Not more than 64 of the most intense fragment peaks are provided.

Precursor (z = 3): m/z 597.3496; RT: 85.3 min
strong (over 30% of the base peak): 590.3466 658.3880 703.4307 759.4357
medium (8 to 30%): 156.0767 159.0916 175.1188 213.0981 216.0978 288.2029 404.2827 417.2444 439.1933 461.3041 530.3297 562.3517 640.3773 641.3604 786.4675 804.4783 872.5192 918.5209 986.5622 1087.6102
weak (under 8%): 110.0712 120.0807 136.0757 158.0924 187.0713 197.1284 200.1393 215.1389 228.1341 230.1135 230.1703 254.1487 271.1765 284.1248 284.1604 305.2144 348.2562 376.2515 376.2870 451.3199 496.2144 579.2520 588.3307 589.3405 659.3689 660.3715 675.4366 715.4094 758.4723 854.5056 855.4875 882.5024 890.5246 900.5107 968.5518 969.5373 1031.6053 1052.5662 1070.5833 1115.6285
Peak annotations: 175.12 -> y1, 288.20 -> y2, 417.24 -> y3, 530.33 -> y4, 658.39 -> y5, 759.44 -> y6, 872.52 -> y7, 986.56 -> y8, 1087.61 -> y9, 404.28 -> b1, 461.30 -> b2, 590.35 -> b3, 703.43 -> b4, 804.48 -> b5, 918.52 -> b6, 1031.61 -> b7, 158.09 -> y1-NH3, 271.18 -> y2-NH3, 640.38 -> y5-H2O, 641.36 -> y5-NH3, 854.51 -> y7-H2O, 855.49 -> y7-NH3, 968.55 -> y8-H2O, 969.54 -> y8-NH3, 1070.58 -> y9-NH3, 786.47 -> b5-H2O, 900.51 -> b6-H2O, 1115.63 -> b8-NH3, 376.29 -> a1, 562.35 -> a3, 675.44 -> a4, 890.52 -> a6, 187.07 -> internal GE, 197.13 -> internal LT-H2O, 200.14 -> internal NL-CO, 215.14 -> internal LT, 216.10 -> internal TN, 228.13 -> internal NL, 230.11 -> internal TQ, 305.21 -> cleaved tag
Peptide call: [+304.2071]-VGELTNLTQIELR (very strong)
Formula: C72[13C]7H137N19[15N]2O25
Monoisotopic mass: 1789.0270 Da
Error: -0.0 ppm
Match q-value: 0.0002
From protein: Volume-regulated anion channel subunit LRRC8A (Lrrc8a, Q4V8I7)
Residues: 750-762
Species: Rattus norvegicus
Precursor neutral mass: 1789.027 Da

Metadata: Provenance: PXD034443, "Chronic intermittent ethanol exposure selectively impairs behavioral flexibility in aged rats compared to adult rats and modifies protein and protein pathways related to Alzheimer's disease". Source organism: Rattus norvegicus. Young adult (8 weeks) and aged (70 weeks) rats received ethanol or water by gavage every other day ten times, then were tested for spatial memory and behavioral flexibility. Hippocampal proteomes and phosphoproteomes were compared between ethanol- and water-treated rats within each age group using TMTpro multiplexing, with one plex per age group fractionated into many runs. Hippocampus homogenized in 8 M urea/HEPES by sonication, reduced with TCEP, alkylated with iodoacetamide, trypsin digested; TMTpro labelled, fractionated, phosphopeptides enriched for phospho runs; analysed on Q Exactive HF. The sample: material: hippocampus; time: aged (70 weeks old at start); tmt mix: ethanol gavage and water gavage rats; fraction: 17. The digest was prepared with trypsin. Recorded on Q Exactive HF.